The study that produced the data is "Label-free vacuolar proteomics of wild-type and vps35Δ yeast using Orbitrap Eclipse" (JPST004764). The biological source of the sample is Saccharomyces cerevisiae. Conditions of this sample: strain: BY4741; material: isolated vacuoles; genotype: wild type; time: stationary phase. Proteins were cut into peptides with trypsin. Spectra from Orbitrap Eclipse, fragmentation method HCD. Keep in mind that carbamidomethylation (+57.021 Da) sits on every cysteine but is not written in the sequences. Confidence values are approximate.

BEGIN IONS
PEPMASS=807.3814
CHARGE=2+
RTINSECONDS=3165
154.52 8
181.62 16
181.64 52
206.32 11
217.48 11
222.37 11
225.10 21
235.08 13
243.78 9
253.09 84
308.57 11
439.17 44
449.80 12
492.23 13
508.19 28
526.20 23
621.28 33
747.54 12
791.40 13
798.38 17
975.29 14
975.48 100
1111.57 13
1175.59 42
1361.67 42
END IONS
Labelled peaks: 225.10: a2; 235.08: b2-H2O; 253.09: b2; 439.17: b3; 492.23: y4; 508.19: b4-H2O; 526.20: b4; 621.28: b5-H2O; 791.40: y6; 798.38: prec-H2O²⁺; 975.48: y8; 1175.59: y10; 1361.67: y11
Peptide candidates:
1) DHWSIPSWIDTEK, probability 0.99
Mods: none
Calculated monoisotopic mass: 1612.7522 Da
Precursor mass error: -2.4 ppm
Share of listed intensity explained: 73%
Taxon: Saccharomyces cerevisiae